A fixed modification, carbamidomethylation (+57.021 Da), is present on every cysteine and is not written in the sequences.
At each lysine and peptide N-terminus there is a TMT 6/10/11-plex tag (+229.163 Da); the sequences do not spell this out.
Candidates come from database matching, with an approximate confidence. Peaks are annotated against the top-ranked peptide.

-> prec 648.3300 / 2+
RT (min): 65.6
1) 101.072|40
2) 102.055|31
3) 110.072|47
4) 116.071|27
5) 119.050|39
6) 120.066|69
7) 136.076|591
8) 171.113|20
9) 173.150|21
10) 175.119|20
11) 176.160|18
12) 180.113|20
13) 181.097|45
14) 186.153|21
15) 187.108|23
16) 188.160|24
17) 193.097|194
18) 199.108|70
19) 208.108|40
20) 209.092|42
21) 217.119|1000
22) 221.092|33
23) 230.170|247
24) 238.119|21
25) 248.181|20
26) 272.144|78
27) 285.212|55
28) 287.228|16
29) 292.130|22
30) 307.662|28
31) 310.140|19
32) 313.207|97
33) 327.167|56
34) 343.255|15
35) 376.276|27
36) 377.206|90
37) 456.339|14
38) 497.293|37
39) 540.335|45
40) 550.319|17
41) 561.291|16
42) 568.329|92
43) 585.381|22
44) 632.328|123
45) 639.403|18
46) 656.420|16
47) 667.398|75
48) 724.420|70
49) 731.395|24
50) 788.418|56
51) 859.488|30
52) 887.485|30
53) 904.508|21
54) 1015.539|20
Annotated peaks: {"101.07": "immonium Q", "102.06": "y1-H2O", "120.07": "y1", "136.08": "immonium Y", "171.11": "int. AV", "193.10": "int. GY-CO", "199.11": "y2-H2O", "217.12": "y2", "221.09": "int. GY", "230.17": "tag ion", "292.13": "int. YQ", "327.17": "y3-H2O", "377.21": "b1", "497.29": "b3-CH4SO", "561.29": "b3", "568.33": "b4-CH4SO", "632.33": "b4", "667.40": "b5-CH4SO", "724.42": "b6-CH4SO", "731.40": "b5", "788.42": "b6", "887.49": "b7-CH4SO", "1015.54": "b8-CH4SO"}
Match: M[Oxidation]PSAVGYQPT, probability 0.99
Calculated monoisotopic mass: 1294.6430 Da
Mass error: +1.9 ppm
Share of listed intensity explained: 76%
Source protein: ATP synthase subunit beta, chloroplastic (atpB, Q4G3C8)
Residues: 275-284
Protein's organism: Emiliania huxleyi
Peptide ends: one end was not made by the enzyme
Residues whose order the peaks leave open: P2-S3, Y7-Q8

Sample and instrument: organism=Emiliania huxleyi. Peptides were produced with trypsin as the protease. Acquired on Q Exactive HF with HCD.